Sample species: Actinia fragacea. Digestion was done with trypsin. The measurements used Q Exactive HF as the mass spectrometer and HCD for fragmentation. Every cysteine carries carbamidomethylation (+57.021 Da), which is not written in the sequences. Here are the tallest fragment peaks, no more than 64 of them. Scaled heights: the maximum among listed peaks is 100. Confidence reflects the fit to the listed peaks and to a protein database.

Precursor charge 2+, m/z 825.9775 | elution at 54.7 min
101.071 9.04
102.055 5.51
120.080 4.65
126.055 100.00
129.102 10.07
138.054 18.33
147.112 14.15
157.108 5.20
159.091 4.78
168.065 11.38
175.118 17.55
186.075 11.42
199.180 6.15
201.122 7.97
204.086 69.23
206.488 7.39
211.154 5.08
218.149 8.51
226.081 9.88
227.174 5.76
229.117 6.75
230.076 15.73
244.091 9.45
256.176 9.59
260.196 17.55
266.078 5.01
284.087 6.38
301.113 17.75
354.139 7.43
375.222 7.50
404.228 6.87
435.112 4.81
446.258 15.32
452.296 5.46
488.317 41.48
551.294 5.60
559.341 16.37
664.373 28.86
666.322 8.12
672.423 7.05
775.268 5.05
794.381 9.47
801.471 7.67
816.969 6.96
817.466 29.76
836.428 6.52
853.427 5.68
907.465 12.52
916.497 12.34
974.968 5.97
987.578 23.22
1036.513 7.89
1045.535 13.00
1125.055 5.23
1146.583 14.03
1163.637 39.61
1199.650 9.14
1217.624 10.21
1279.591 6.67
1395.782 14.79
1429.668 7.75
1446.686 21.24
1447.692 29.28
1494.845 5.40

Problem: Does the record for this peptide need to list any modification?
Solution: None to report.

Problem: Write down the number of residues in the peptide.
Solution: 15 residues long.

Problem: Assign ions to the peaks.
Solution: 157.108: y1-H2O, 175.118: y1, 256.176: b2, 452.296: b4, 488.317: y4, 664.373: b6, 801.471: y7, 816.969: precursor-H2O++, 817.466: precursor-NH3++, 987.578: y9, 1163.637: b11, 1199.650: y11, 1395.782: y13, 1494.845: y14

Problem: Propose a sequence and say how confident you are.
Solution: RVPVPDVSVVDLTVR
ID confidence: 0.99